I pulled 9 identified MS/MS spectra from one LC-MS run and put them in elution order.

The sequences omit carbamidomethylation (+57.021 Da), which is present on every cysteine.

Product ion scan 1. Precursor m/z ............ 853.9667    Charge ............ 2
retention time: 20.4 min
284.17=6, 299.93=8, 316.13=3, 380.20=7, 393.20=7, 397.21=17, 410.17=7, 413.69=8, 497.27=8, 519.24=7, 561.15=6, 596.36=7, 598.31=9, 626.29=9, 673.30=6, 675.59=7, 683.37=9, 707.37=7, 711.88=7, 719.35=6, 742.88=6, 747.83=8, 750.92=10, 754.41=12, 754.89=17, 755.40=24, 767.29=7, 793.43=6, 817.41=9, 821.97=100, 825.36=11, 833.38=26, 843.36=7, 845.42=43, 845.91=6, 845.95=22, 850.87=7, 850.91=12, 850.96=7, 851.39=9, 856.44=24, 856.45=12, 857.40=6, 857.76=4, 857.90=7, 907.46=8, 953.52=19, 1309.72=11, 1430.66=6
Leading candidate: VVSGPGEKPM[+15.9949]IVVNHK (very likely)
Modifications: oxidation on M10; Cleavages seen: 7 of 15
Matched peaks: 284.17 y2, 497.27 b6, 596.36 y5, 754.41 b8, 754.89 y14++, 821.97 parent-CH4SO++, 856.45 y7, 953.52 y8, 1309.72 b13

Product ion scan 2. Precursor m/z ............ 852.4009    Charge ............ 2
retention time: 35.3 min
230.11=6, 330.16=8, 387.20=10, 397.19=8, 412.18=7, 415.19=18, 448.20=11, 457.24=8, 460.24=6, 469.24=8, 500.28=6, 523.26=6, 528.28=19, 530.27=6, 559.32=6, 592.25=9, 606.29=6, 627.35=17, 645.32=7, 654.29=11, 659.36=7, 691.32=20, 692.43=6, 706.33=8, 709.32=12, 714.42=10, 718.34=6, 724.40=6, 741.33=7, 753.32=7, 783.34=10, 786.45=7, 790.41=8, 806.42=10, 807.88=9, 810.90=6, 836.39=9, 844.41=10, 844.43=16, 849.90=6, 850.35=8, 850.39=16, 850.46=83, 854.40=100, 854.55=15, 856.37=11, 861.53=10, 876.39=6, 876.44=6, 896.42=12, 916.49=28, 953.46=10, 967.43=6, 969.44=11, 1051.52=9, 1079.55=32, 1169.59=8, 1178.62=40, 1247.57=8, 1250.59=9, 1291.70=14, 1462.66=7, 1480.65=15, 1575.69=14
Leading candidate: KNVDTSYLEAECFK (very likely)
Modifications: only the fixed ones; Cleavages seen: 7 of 13
Matched peaks: 457.24 b4, 645.32 b6, 654.29 y5, 783.34 y6, 896.42 y7, 1247.57 y10, 1250.59 b11, 1575.69 y13

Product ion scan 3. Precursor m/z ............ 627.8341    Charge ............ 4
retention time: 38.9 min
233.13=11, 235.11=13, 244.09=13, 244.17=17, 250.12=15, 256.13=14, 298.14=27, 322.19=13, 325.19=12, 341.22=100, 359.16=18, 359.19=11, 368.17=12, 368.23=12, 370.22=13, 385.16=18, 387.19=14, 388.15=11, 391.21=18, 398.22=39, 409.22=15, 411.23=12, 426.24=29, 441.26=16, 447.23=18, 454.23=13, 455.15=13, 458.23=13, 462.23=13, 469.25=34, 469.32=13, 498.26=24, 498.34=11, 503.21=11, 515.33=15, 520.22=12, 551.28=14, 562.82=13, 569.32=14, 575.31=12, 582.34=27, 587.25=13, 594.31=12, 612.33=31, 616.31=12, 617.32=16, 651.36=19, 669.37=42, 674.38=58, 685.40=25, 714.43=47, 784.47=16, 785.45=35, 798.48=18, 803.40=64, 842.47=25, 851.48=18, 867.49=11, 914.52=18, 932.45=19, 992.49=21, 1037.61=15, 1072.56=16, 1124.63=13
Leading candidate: FLHALSPTPTSTMSPAELSAKPPK (very likely)
Modifications: none; Cleavages seen: 10 of 23
Matched peaks: 244.17 y2, 256.13 internal-SPA, 298.14 internal-PAE, 322.19 internal-LHA, 341.22 y3, 370.22 a3, 398.22 b3, 441.26 a4, 469.25 b4, 469.32 y4, 562.82 y11++, 582.34 b5, 651.36 b6-H2O, 669.37 b6, 851.48 y8-H2O, 867.49 b8, 1037.61 y10, 1124.63 y11

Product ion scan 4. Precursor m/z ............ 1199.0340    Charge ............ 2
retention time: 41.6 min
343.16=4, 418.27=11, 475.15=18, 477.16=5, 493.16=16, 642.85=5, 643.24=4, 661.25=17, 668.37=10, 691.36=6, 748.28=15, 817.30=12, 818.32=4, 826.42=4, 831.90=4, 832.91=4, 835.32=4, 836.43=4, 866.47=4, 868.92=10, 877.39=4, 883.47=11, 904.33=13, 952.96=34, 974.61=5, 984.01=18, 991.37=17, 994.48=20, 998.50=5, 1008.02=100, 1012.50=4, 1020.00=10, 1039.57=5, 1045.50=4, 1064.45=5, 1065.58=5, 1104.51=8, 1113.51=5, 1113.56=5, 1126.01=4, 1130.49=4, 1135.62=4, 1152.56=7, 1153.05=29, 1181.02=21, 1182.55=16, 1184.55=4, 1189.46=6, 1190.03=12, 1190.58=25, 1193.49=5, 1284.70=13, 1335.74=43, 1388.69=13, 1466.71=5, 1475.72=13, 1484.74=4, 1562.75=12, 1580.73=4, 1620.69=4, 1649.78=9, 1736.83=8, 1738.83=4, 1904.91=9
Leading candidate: [+42.0106]-M[+15.9949]ESSPASSSSPTPVTDSSADSLAK (very likely)
Modifications: acetylation on the N-terminus and oxidation on M1; Cleavages seen: 11 of 23
Matched peaks: 418.27 y4, 475.15 b4-H2O, 493.16 b4, 643.24 b6-H2O, 661.25 b6, 691.36 y7, 748.28 b7, 817.30 b8-H2O, 835.32 b8, 868.92 y18++, 904.33 b9-H2O, 952.96 y20++, 991.37 b10-H2O, 994.48 y10, 1104.51 y23++, 1189.46 b12-H2O, 1190.03 parent-H2O++, 1190.58 y12, 1388.69 y14, 1475.72 y15, 1562.75 y16, 1649.78 y17, 1736.83 y18, 1904.91 y20

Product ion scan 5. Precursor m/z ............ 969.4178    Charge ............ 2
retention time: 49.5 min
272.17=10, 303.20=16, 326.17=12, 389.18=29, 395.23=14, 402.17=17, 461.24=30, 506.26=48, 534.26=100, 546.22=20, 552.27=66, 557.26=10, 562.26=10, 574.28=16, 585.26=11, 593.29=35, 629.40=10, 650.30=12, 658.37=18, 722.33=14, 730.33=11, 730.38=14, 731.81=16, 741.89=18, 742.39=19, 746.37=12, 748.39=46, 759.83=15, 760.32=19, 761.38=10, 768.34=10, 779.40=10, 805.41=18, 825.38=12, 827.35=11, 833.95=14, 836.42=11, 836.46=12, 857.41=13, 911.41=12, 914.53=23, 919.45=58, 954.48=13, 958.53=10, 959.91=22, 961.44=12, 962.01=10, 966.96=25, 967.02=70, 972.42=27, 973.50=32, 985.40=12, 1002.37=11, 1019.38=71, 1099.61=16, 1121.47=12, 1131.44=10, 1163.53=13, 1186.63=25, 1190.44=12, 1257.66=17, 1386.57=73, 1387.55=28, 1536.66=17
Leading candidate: EPEPVPVGNPM[+15.9949]DNSGYGY (very likely)
Modifications: oxidation on M11; Cleavages seen: 6 of 17; Species: Arabidopsis thaliana
Matched peaks: 402.17 y3, 534.26 b5-H2O, 546.22 y5, 552.27 b5, 730.38 b7-H2O, 748.39 b7, 805.41 b8, 919.45 b9, 1019.38 y9, 1190.44 y11, 1386.57 y13, 1536.66 b15

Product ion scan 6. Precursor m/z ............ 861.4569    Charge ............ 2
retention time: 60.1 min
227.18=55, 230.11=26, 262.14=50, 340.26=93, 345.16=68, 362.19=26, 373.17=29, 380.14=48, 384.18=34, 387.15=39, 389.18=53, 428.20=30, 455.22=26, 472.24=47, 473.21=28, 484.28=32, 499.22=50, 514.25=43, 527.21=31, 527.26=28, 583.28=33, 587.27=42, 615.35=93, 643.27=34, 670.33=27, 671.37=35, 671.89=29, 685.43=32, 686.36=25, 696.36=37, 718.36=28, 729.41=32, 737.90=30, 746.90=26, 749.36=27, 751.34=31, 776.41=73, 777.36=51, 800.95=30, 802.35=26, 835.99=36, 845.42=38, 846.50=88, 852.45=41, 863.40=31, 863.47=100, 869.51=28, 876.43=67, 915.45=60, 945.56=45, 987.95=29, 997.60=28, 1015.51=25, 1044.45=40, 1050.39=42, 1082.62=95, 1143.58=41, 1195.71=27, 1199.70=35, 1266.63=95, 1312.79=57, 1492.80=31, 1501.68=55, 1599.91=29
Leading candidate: TYDFIHVSGIESLIK (very likely)
Modifications: none; Cleavages seen: 6 of 14
Matched peaks: 380.14 b3, 499.22 a4, 527.21 b4, 671.89 y12++, 729.41 y13++, 749.36 a6, 777.36 b6, 846.50 y8, 852.45 parent-H2O++, 876.43 b7, 945.56 y9, 1082.62 y10, 1195.71 y11

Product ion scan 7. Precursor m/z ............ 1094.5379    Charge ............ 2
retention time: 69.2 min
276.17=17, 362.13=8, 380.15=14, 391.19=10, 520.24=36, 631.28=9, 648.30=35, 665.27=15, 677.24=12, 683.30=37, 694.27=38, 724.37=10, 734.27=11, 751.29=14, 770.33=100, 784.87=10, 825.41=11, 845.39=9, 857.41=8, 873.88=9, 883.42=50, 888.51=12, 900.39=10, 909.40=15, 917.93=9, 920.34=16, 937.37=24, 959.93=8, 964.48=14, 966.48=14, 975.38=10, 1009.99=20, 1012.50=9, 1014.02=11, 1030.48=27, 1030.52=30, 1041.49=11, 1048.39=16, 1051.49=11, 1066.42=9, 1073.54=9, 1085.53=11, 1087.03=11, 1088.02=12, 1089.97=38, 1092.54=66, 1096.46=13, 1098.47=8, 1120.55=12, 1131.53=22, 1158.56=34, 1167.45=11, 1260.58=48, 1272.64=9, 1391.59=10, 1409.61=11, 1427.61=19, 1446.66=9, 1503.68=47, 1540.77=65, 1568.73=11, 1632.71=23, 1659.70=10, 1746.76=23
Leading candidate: VAFNDTPTAIFWTDYVATR (very likely)
Modifications: none; Cleavages seen: 5 of 18
Matched peaks: 276.17 y2, 631.28 b6-NH3, 648.30 b6, 724.37 y6, 825.41 y7, 900.39 b9-NH3, 1012.50 b10-H2O, 1030.52 b10, 1085.53 parent-H2O++, 1158.56 y9, 1540.77 y13

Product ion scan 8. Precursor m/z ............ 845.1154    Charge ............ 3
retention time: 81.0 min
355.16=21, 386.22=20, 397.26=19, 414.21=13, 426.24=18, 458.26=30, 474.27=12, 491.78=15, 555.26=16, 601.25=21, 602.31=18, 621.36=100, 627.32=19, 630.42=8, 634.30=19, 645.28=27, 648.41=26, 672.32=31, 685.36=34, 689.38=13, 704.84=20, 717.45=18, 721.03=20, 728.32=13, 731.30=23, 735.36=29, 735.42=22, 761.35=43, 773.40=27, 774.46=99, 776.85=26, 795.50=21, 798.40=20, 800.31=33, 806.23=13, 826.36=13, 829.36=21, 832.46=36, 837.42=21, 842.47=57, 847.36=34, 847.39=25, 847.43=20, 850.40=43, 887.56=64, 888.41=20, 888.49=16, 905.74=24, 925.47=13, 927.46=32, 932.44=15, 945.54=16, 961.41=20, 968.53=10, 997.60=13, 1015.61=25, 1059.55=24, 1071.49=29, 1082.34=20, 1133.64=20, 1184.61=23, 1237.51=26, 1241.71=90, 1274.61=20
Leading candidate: SLDVSFNSISELPEQIGSAISLVK (very likely)
Modifications: none; Cleavages seen: 7 of 23
Matched peaks: 355.16 internal-PEQ, 621.36 y12++, 630.42 y6, 717.45 y7, 774.46 y8, 842.47 y16++, 850.40 b8, 887.56 y9, 997.60 y10-H2O, 1015.61 y10, 1241.71 y12, 1274.61 b12-H2O

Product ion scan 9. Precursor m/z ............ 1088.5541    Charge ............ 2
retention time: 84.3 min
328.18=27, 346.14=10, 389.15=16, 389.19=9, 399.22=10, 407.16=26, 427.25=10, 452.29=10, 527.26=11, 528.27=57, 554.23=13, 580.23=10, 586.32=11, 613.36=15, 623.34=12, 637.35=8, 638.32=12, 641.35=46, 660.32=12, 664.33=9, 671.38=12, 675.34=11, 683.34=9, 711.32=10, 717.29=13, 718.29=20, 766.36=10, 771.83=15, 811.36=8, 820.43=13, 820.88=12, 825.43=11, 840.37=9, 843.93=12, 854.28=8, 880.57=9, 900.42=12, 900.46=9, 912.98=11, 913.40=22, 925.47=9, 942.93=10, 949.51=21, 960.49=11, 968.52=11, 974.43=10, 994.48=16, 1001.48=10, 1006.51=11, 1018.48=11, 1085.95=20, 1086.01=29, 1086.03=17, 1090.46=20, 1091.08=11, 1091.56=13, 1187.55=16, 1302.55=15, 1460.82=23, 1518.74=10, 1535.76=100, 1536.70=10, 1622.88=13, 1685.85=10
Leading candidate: DLVAEIPSSALHILYFQME (near certain)
Modifications: none; Cleavages seen: 9 of 18
Matched peaks: 328.18 b3, 389.15 y3-H2O, 399.22 b4, 407.16 y3, 528.27 b5, 554.23 y4, 613.36 a6, 623.34 b6-H2O, 641.35 b6, 717.29 y5, 825.43 b8, 949.51 b17++, 1006.51 b18-NH3++, 1518.74 y13-NH3, 1535.76 y13, 1622.88 b15

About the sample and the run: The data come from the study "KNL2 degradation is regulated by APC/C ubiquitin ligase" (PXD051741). Source species: Arabidopsis thaliana. GS-tagged KNL2 was affinity-purified on IgG magnetic beads from PSB-D cell extracts, separated by SDS-PAGE, and the gel lanes were sliced and digested in-gel with trypsin. Peptides were run on a C18 nanoLC coupled to a maXis plus UHR-QTOF with DDA and CID. Cleavage enzyme: trypsin. Measured on maXis.